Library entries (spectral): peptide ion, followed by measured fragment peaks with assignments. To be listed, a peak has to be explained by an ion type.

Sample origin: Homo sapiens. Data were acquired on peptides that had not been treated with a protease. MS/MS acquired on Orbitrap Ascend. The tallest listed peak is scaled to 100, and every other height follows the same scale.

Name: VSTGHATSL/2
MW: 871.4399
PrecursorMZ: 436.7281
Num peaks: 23
110.071 11 H immonium
132.102 15 y1+
159.113 26 a2+
187.108 17 b2+
201.124 4 y2-H2O+
219.134 19 y2+
266.126 5 int GHA
296.136 17 int TGH
367.172 26 int TGHA
383.168 18 int STGH
482.236 5 b5+
528.276 9 y5+
553.273 10 b6+
567.288 4 y6-H2O+
585.301 15 y6+
636.308 6 b7-H2O+
654.320 11 b7+
668.337 8 y7-H2O+
686.348 41 y7+
723.344 14 b8-H2O+
741.354 8 b8+
755.368 24 y8-H2O+
773.379 100 y8+
Conf.: near certain

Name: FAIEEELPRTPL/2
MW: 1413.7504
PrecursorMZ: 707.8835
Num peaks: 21
120.081 32 F immonium
191.118 19 a2+
215.139 9 int IE-CO
219.113 16 b2+
229.155 11 y2+
243.135 9 int IE
332.197 6 b3+
372.177 6 int IEE
461.240 6 b4+
583.357 88 y5+
590.286 6 b5+
696.440 22 y6+
719.325 6 b6+
825.485 37 y7+
937.510 5 y8-NH3+
954.529 67 y8+
1065.560 10 y9-H2O+
1083.571 100 y9+
1158.621 8 a10+
1186.619 10 b10+
1196.660 18 y10+
Conf.: near certain